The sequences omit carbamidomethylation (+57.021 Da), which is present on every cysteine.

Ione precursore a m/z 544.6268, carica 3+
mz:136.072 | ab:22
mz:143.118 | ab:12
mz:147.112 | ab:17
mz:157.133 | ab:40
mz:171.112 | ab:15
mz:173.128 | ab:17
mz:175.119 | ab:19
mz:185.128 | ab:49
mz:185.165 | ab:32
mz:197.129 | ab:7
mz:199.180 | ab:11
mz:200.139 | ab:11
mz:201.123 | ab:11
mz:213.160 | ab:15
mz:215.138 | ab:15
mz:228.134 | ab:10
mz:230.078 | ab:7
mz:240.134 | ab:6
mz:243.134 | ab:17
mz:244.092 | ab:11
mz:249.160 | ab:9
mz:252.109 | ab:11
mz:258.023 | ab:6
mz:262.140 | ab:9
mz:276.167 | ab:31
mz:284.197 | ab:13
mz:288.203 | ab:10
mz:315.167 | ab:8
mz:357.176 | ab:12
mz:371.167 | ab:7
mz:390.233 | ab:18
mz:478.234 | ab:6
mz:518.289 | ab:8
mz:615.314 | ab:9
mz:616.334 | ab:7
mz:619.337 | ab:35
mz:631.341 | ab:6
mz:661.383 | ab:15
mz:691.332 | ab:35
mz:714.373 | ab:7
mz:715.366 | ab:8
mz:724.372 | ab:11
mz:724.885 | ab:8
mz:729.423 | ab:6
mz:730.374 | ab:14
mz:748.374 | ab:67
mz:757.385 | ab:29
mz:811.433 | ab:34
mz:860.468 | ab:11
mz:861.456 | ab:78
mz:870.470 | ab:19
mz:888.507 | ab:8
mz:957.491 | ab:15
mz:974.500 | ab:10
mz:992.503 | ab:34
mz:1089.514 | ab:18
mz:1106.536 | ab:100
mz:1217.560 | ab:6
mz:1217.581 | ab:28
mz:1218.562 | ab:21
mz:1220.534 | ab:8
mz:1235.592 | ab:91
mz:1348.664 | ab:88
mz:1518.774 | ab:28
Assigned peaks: y_1 at 147.112, y_2 at 262.140, y_3 at 390.233, y_4 at 518.289, y_5 at 619.337, y_6 at 748.374, y_7 at 861.456, y_8 at 992.503, y_9 at 1106.536, y_10 at 1235.592, y_11 at 1348.664, y_12 2+ at 724.372, y_13 at 1518.774, b_2 at 185.128, b_3 at 284.197, y_6-H2O at 730.374, y_8-H2O at 974.500, y_9-NH3 at 1089.514, y_10-H2O at 1217.581, y_10-NH3 at 1218.562, y_12-H2O 2+ at 715.366, a_2 at 157.133, internal AV-CO at 143.118, internal AV at 171.112, internal VL-CO at 185.165, internal VL at 213.160, internal LE-CO at 215.138, internal LE at 243.134, internal EN at 244.092, internal LEN at 357.176
Putative peptide: IAVLENMLETQKDK
Certainty: confident, 99%
Molecular formula: C70H122N18O24S; Precursor mass error: -0.9 ppm; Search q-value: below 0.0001; Order taken from the database: none

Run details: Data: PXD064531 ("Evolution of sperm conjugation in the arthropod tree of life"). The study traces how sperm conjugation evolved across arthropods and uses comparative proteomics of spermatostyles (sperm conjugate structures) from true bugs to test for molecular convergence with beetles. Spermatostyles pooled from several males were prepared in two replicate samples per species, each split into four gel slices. Sample conditions: organism: Cuerna striata; material: spermatostyles (pooled from several males); extract: SDS-PAGE gel slice, in-gel tryptic digest; fraction: gel slice 2. Proteins were cut into peptides with trypsin. The measurements were made on Orbitrap Fusion Lumos.